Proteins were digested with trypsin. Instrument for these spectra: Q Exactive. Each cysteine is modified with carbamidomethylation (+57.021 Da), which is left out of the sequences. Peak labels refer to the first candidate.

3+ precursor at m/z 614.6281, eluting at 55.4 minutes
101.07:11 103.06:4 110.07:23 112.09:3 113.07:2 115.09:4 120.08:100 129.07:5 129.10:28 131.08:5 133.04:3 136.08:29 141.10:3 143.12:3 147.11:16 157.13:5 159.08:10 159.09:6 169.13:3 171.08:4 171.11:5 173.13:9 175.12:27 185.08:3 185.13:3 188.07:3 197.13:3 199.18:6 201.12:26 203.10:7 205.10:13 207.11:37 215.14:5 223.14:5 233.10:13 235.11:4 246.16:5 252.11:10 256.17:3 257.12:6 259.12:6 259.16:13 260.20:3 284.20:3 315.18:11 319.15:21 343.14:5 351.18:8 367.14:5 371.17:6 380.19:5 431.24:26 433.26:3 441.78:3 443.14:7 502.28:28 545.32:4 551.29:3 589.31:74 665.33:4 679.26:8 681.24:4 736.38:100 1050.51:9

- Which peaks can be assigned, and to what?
  y7	736.38
Imm-F	120.08
y6	589.31
internal-FS-CO	207.11
y5	502.28
y1	175.12
y4	431.24
internal-SI	201.12
a2	205.10
b2	233.10
Imm-Q	101.07
internal-SA	159.08
internal-SI-CO	173.13
b7	679.26
internal-AGQ	257.12
internal-GL	171.11
y2	246.16
internal-SA-CO	131.08
internal-AG	129.07
internal-FS	235.11
internal-GL-CO	143.12
Imm-R-NH3	112.09

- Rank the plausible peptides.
    MTSGMNGLGGSIFSAGQAR: 99%

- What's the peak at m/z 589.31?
  It is y6 at m/z 589.31: the last 6 residues (SAGQAR), charge 1+.